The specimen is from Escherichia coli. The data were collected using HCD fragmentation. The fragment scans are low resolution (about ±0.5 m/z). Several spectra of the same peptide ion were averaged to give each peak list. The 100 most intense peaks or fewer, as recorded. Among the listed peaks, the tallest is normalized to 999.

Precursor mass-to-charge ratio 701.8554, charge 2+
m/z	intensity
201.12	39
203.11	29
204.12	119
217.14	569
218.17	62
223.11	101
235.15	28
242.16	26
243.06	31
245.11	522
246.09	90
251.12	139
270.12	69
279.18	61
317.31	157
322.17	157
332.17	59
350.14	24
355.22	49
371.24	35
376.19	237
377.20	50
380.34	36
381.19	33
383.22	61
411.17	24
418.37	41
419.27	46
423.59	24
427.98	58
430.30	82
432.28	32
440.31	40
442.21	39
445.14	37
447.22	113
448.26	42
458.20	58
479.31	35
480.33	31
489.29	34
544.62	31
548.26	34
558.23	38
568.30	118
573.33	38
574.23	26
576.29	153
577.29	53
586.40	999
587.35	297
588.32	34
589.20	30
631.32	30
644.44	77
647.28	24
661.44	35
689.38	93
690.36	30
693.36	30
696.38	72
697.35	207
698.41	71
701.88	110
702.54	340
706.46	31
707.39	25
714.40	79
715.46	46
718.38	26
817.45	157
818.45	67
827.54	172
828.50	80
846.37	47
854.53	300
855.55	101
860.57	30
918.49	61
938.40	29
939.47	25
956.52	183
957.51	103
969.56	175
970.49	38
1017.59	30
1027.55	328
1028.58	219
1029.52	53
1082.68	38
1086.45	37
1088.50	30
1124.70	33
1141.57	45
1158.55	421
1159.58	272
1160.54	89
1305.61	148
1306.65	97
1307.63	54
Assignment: PFMAELQPGDLGK, probability 0.99
Mods: none; Chemical formula: C63H99N15O19S; Intensity explained: 64%; Protein match: Ketol-acid reductoisomerase (NADP(+)) (ilvC, P05793); Taxon: Escherichia coli; Order not shown by the fragments: G12-K13
Identified fragments:
204.12 y2
217.14 a2
245.11 b2
317.31 y3
376.19 b3
377.20 b3 13C
419.27 a4
432.28 y4
447.22 b4
448.26 b4 13C
489.29 y5
548.26 a5
558.23 b5-H2O
568.30 y6-H2O
576.29 b5
577.29 b5 13C
586.40 y6
587.35 y6 13C
689.38 b6
690.36 b6 13C
696.38 y7-H2O
697.35 y7-NH3
698.41 y7-NH3 13C
714.40 y7
715.46 y7 13C
817.45 b7
818.45 b7 13C
827.54 y8
828.50 y8 13C
956.52 y9
957.51 y9 13C
1027.55 y10
1028.58 y10 13C
1086.45 b10
1141.57 y11-NH3
1158.55 y11
1159.58 y11 13C
1305.61 y12
1306.65 y12 13C